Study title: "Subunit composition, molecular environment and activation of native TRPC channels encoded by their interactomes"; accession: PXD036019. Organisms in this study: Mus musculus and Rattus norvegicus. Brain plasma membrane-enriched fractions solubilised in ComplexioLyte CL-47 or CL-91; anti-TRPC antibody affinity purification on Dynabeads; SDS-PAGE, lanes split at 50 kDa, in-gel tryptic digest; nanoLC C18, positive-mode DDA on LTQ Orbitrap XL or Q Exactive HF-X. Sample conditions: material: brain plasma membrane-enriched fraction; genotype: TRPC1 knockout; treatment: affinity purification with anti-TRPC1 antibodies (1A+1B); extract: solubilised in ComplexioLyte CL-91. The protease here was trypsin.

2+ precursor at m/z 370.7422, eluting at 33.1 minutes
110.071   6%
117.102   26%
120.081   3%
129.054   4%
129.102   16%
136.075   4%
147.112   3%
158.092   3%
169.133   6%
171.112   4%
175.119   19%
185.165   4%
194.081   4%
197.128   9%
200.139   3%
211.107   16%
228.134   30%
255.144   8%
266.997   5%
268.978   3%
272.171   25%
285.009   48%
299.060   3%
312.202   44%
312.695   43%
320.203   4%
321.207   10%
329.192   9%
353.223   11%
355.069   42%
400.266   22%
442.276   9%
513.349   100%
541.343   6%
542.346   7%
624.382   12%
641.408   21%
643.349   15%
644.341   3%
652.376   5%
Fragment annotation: no ion series assigned
Best match: no reliable match
Observed mass: 739.470 Da